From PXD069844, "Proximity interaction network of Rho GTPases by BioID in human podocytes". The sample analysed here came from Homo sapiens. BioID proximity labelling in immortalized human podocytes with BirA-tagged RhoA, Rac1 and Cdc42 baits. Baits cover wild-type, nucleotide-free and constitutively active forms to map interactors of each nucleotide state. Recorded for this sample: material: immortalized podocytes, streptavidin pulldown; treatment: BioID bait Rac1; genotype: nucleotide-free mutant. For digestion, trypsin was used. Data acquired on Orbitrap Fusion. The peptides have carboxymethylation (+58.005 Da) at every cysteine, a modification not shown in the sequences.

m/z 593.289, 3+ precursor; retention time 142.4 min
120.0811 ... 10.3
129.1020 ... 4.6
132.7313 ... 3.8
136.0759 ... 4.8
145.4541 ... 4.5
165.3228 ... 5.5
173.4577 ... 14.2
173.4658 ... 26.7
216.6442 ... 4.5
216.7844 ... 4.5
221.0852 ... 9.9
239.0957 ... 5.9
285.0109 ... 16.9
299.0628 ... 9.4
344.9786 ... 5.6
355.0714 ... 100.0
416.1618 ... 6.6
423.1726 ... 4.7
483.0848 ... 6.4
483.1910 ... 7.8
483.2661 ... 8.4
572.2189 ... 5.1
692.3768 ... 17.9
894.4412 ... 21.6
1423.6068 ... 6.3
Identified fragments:
692.3768  y5
894.4412  y7 +SD
416.1618  b3 +NWD
120.0811  imm F
Top hit: NWDVNAALSDFEQLR
Reliability: 60%
Close rivals: other - 40%
Measured neutral mass: 1776.845 Da